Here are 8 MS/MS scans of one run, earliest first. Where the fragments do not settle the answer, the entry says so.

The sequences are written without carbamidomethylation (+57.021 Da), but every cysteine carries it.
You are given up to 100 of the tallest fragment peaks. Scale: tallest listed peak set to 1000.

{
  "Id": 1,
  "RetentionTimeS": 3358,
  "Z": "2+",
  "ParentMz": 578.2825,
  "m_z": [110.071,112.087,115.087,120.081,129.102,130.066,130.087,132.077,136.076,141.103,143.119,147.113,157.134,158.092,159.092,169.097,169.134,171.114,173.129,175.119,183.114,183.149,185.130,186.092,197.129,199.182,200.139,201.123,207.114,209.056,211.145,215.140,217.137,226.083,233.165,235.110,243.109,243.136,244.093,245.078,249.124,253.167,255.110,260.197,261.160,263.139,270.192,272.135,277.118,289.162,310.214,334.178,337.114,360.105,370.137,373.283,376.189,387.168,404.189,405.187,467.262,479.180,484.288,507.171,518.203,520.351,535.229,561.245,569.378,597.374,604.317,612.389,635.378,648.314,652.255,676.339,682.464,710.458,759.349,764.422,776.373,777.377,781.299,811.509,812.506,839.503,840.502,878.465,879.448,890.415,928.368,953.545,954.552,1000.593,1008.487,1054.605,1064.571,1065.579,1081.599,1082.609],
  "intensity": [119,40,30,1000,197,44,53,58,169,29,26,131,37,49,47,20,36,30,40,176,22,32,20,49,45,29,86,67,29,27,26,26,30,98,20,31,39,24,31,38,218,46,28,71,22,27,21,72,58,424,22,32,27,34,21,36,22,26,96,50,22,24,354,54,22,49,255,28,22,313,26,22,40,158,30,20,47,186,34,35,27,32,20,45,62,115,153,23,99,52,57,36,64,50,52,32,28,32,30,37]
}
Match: FEDEN(+0.98)FLLK - 99%
Modified residues: deamidation on N5
Theoretical neutral mass: 1154.5496 Da
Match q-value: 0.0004
Stretches of unproven order: none
Explained peaks:
120.081: imm(F)
129.102: y1-H2O
130.087: y1-NH3
147.113: y1
249.124: a2
260.197: y2
277.118: b2
360.105: int(DEN(+0.98))
373.283: y3
376.189: int(N(+0.98)FL)
507.171: int(DEN(+0.98)F)
520.351: y4
635.378: y5
764.422: y6
879.448: y7
1008.487: y8

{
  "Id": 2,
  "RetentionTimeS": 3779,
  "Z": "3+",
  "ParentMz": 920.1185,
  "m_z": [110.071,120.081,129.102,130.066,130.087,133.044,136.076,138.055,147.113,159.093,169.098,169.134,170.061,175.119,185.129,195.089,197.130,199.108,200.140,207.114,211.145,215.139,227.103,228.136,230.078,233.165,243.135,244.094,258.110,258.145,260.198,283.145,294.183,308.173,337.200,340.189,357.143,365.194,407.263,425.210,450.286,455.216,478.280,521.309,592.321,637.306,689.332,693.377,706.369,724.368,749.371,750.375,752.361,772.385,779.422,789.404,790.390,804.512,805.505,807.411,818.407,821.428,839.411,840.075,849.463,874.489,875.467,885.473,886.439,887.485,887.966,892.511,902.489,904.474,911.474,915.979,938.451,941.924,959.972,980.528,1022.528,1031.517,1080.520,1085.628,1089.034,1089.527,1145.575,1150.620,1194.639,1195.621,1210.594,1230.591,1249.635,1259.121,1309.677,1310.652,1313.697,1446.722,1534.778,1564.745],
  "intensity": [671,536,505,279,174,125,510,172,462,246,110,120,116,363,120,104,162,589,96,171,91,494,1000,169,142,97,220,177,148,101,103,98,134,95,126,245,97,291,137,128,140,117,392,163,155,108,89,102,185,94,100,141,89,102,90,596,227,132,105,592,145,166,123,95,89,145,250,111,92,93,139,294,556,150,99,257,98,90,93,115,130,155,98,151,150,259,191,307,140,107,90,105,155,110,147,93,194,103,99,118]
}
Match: IEPELDGSSPVTSHDSSTN(+0.98)GLINFIK - 90%
Modified residues: deamidation on N19
Theoretical neutral mass: 2757.3345 Da
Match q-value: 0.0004
Protein match: Glucose-6-phosphate isomerase (GPI, Q9N1E2)
Stretches of unproven order: I1-E2, G7-S9, P10-S13, S16-N19, G20-I22
Explained peaks:
110.071: imm(H)
120.081: imm(F)
129.102: y1-H2O
130.087: y1-NH3
147.113: y1
215.139: a2
243.135: b2
260.198: y2
340.189: b3
407.263: y3
455.216: int(PELD)
521.309: y4
804.512: y7
839.411: y24+++
902.489: y8-NH3
915.979: y17++
1022.528: y20-H2O++
1031.517: y20++
1080.520: y21-NH3++
1089.034: y21++
1089.527: y21++ iso1
1145.575: y22++
1194.639: y11
1249.635: y24-H2O++
1309.677: y12
1446.722: y13
1564.745: b15

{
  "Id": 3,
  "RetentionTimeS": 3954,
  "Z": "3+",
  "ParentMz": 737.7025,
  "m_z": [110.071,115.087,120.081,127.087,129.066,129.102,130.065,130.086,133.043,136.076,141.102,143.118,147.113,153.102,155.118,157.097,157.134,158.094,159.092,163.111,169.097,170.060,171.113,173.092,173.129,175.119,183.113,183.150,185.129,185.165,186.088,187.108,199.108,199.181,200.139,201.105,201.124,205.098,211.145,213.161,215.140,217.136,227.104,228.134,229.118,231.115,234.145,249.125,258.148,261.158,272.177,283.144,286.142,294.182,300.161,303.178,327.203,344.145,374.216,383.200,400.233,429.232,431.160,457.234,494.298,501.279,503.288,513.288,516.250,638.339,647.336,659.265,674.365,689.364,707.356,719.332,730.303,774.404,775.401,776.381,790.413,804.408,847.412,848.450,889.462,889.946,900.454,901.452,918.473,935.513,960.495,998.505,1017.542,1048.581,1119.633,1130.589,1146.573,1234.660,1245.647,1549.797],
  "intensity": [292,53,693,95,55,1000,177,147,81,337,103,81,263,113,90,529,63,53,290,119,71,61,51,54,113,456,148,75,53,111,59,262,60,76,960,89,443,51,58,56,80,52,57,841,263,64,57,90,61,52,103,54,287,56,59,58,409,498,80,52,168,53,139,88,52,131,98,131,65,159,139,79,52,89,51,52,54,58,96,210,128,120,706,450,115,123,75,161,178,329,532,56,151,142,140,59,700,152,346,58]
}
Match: GVEFPMSDLDALSPIHTPQR isolated at M+1 - 99%
Modified residues: none
Theoretical neutral mass: 2209.0838 Da
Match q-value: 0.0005
Protein match: Target of myb1 like 2 membrane trafficking protein (TOM1L2, G1SLM2)
Stretches of unproven order: G1-V2, P5-M6, S7-D8, S13-I15
Explained peaks:
110.071: imm(H)
120.081: imm(F)
129.102: a2
157.097: b2
158.094: y1-NH3
175.119: y1
258.148: a3
286.142: b3
303.178: y2
344.145: int(DLD)
383.200: y3-NH3
400.233: y3
431.160: int(PMSD)
501.279: y4
638.339: y5
674.365: y12++
775.401: y14++
889.462: y16++
918.473: y8-NH3
935.513: y8
1048.581: y9
1119.633: y10
1234.660: y11
1549.797: y14

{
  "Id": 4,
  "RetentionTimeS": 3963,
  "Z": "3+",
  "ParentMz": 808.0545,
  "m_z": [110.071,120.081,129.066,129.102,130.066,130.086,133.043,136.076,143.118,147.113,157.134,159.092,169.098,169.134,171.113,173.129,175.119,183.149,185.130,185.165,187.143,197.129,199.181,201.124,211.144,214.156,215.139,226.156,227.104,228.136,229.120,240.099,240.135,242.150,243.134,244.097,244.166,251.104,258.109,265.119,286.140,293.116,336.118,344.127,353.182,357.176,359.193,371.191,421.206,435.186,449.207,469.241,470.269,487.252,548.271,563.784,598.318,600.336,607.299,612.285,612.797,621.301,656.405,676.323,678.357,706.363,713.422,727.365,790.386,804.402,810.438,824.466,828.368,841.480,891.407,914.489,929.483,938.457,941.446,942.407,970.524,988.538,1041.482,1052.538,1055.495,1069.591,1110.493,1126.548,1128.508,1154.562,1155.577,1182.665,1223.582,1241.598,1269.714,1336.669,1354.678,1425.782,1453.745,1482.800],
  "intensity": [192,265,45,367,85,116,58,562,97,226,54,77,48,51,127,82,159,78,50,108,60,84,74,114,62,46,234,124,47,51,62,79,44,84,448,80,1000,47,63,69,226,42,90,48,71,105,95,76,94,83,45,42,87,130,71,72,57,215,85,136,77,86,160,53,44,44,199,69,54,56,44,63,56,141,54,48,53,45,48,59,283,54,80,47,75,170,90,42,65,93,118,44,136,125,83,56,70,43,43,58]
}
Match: KN(+0.98)PVCHFVTPLDGSVDVDEHR - 20% / LEPSGPISTINPCPPCKECHK isolated at M+1 - 5%
Explained peaks (best match):
110.071: imm(H)
120.081: imm(F)
133.043: imm(C(cam))
175.119: y1
227.104: b2-NH3
612.285: y11-H2O++
612.797: y11-NH3++
621.301: y11++
938.457: y8-H2O
1110.493: y10-H2O
1128.508: y10
1223.582: y11-H2O
1241.598: y11

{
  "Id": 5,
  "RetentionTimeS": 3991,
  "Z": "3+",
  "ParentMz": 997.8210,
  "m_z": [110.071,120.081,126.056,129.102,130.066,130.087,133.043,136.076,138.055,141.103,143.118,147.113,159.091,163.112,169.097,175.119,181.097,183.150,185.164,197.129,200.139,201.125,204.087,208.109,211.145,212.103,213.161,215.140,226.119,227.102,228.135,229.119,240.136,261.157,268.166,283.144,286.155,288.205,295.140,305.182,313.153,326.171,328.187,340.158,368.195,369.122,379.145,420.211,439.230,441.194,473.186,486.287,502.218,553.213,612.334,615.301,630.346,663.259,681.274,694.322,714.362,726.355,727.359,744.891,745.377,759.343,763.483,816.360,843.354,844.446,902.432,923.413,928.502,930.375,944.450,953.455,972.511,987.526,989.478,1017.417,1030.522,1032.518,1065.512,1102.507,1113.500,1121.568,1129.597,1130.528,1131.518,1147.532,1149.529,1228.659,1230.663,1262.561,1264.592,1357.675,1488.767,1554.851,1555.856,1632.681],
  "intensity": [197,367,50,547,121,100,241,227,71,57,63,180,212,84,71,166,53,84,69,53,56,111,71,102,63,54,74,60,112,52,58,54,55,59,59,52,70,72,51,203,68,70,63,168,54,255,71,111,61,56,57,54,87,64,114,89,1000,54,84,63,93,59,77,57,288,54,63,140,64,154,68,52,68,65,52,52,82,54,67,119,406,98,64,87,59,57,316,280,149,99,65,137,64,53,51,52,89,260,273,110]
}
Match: QPCPSQYSSIKEEDLVVWVDPLDGTK isolated at M+1 - 90%
Modified residues: only the fixed ones
Theoretical neutral mass: 2989.4379 Da
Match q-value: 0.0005
Protein match: 3'(2'),5'-bisphosphate nucleotidase 1 (BPNT1, A0A5F9C8J1)
Stretches of unproven order: Q1-P2, C3-L15, P21-L22, G24-T25
Explained peaks:
129.102: y1-H2O
130.087: y1-NH3
133.043: imm(C(cam))
136.076: imm(Y)
147.113: y1
159.091: imm(W)
183.150: int(PL-CO)
185.164: int(LV-CO)
201.125: int(SI)
208.109: b2-H2O
211.145: int(PL)
213.161: int(LV)
226.119: b2
229.119: int(DL)
286.155: int(VW)
295.140: int(PSQ-H2O)
305.182: y3
313.153: int(PSQ)
326.171: int(DPL)
328.187: int(DLV)
369.122: b3-NH3
420.211: y4
502.218: int(KEED)
553.213: b5-NH3
612.334: y6-H2O
630.346: y6
681.274: b6-NH3
694.322: b12-H2O++
727.359: y7-H2O
745.377: y7
816.360: b14-H2O++
843.354: b7-H2O
844.446: y8
930.375: b8-H2O
1017.417: b9-H2O
1030.522: y9
1129.597: y10
1228.659: y11
1632.681: b14-NH3

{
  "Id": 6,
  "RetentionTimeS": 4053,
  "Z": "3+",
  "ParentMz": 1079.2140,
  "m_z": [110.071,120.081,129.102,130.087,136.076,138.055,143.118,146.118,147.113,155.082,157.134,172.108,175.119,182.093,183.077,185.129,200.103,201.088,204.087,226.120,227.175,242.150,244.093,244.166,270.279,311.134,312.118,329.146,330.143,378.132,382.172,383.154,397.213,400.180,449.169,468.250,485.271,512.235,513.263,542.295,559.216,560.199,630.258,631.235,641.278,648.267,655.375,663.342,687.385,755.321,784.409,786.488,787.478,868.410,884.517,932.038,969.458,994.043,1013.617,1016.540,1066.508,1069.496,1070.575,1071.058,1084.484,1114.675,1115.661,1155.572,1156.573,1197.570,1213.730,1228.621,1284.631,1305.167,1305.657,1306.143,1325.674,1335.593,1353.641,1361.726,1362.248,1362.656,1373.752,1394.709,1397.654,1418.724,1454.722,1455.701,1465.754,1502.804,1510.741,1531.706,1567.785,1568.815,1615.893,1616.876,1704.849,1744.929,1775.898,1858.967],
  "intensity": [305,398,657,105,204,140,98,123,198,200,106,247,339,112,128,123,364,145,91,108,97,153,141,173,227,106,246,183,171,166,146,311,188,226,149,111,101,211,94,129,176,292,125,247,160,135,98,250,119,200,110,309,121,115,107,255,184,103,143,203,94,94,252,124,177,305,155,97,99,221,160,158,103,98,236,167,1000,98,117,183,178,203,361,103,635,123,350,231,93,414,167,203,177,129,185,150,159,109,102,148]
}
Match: QAEAILSNQEYVLAHLEPPDSLEAAEAGIR isolated at M+1 - 80% / QAEAILSN(+0.98)QEYVLAHLEPPDSLEAAEAGIR - 10%
Deamidation and a 13C precursor both add about 1 Da.
Protein match: Spectrin beta chain (SPTB, G1SD01)
Explained peaks (best match):
110.071: imm(H)
136.076: imm(Y)
172.108: a2
175.119: y1
182.093: b2-H2O
183.077: b2-NH3
200.103: b2
242.150: int(AGI)
311.134: b3-H2O
312.118: b3-NH3
329.146: b3
330.143: int(SNQ)
382.172: b4-H2O
383.154: b4-NH3
400.180: b4
485.271: a5
513.263: b5
663.342: y13++
687.385: y7
784.409: y15++
1016.540: y10
1066.508: b10-H2O
1228.621: y12
1305.167: y24++
1305.657: y24++ iso1
1325.674: y13
1454.722: y14
1567.785: y15
1704.849: y16
1775.898: y17

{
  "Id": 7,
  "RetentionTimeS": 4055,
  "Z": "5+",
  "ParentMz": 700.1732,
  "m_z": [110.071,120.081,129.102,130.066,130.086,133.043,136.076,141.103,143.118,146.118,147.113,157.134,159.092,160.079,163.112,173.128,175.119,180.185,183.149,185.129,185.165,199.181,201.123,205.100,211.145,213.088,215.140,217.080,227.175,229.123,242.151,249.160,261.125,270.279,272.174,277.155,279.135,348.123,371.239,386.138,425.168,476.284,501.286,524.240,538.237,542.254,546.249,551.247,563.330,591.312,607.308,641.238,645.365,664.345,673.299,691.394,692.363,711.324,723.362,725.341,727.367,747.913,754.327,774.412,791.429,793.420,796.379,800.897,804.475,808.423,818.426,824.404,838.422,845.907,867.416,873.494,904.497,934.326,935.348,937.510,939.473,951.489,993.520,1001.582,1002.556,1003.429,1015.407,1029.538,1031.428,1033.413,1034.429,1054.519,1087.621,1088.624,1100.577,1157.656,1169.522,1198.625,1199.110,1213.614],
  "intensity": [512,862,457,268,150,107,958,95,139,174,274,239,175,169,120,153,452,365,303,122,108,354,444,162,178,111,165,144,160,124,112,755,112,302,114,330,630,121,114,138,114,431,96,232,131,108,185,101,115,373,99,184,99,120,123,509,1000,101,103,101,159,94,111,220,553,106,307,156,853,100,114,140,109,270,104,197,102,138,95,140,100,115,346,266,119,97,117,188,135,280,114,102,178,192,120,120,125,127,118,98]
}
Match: LIQHAQIPPDDSEIITNMAHLGVPIVTDSTLR isolated at M+2 - 85%
Modified residues: none
Theoretical neutral mass: 3493.8239 Da
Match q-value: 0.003
Protein match: Syntaxin-binding protein 1 (STXBP1, G1TMP7)
Stretches of unproven order: Q3-A5, P8-L21, G22-V23, P24-I25, S29-L31
Explained peaks:
110.071: imm(H)
175.119: y1
199.181: a2
227.175: b2
371.239: y3-H2O
425.168: int(PPDD)
476.284: y4
501.286: y9++
563.330: b5
591.312: y5
691.394: b6
692.363: y6
774.412: y7-NH3
791.429: y7
804.475: b7
1157.656: y11

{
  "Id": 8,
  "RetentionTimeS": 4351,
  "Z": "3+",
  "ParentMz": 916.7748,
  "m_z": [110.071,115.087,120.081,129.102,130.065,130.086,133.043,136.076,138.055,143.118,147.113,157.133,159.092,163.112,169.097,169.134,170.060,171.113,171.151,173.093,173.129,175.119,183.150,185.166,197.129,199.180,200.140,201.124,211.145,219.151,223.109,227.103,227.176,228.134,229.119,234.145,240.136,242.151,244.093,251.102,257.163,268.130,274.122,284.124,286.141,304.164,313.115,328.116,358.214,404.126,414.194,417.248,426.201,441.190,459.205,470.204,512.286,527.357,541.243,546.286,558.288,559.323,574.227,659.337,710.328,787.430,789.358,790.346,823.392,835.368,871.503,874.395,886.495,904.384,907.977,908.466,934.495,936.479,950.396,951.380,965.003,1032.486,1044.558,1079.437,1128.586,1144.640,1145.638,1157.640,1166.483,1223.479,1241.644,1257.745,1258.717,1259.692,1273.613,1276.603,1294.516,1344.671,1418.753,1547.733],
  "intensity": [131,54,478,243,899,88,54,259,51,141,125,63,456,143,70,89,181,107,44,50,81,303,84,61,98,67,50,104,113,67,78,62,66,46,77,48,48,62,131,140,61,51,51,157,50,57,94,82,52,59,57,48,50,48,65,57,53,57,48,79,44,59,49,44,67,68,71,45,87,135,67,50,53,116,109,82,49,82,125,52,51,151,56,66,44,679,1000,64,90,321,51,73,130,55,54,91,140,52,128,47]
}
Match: AGLGAAALFVLPADWAGSEDCEELER isolated at M+1 - 99%
Modified residues: only the fixed ones
Theoretical neutral mass: 2746.2908 Da
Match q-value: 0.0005
Protein match: IRG-type G domain-containing protein (G1TUP2)
Stretches of unproven order: A1-L3, G4-A7, L8-V10, L11-W15, C21-E22
Explained peaks:
120.081: imm(F)
133.043: imm(C(cam))
159.092: imm(W)
175.119: y1
228.134: int(GLG)
242.151: b3
284.124: int(PAD)
304.164: y2
417.248: y3
470.204: int(PADW)
512.286: b7
541.243: int(PADWA)
546.286: y4
835.368: y6
871.503: b10
950.396: y7
1079.437: y8
1166.483: y9
1223.479: y10
1294.516: y11

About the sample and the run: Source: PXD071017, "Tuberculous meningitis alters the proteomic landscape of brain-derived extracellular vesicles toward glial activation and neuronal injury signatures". The biological material was derived from Oryctolagus cuniculus. The sample: material: brain-derived extracellular vesicles. The digesting enzyme was trypsin. MS/MS acquired on Orbitrap Exploris 240.